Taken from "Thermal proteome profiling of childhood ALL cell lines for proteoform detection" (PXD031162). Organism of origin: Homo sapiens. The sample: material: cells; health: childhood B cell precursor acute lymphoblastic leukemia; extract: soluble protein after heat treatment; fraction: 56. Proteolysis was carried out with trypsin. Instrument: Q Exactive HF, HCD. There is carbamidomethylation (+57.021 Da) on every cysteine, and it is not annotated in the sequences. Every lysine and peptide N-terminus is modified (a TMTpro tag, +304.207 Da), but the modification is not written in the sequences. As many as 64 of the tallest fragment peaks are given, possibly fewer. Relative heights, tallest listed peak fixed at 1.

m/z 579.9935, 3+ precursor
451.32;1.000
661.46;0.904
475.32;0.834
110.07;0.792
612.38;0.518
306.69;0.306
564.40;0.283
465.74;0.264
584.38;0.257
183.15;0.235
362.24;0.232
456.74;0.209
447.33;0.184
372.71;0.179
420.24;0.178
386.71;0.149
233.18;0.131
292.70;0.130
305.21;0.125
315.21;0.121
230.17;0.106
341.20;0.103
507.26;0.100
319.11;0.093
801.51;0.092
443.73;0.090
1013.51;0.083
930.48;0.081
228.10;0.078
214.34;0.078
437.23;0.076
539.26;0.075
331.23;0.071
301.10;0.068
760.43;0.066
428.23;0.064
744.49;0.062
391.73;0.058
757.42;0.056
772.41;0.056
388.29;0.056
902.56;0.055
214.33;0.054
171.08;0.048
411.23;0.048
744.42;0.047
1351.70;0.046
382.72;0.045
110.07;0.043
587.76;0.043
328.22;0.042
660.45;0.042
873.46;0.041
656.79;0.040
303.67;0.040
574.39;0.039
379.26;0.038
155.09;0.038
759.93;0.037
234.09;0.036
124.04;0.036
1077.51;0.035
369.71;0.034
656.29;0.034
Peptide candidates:
  GLHCTGM[+15.9949]PIK 0.99
PTMs: oxidation on M7; Elemental formula: C63[13C]14H130N16[15N]4O20S2; Calculated mass: 1736.9563 Da; Cleavages seen: 9 of 9; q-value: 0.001; Source protein: Leucine--tRNA ligase, cytoplasmic (LARS1, Q9P2J5); Organism: Homo sapiens; Observed mass: 1736.959 Da
Peak annotations: y1 at 451.32, y3 at 661.46, b2 at 475.32, immonium H at 110.07, b3 at 612.38, b3++ at 306.69, y2 at 564.40, b6++ at 465.74, a3 at 584.38, b1 at 362.24, b6-H2O++ at 456.74, a2 at 447.33, b4++ at 386.71, whole tag at 305.21, int CTG at 319.11, y5-CH4SO at 801.51, b7-CH4SO at 1013.51, b6 at 930.48, b5++ at 437.23, b7++ at 539.26, y3++ at 331.23, int CTG-H2O at 301.10, b5-H2O++ at 428.23, y4-CH4SO at 744.49, b4 at 772.41, y6-CH4SO at 902.56, a4 at 744.42, b5 at 873.46, b7 at 1077.51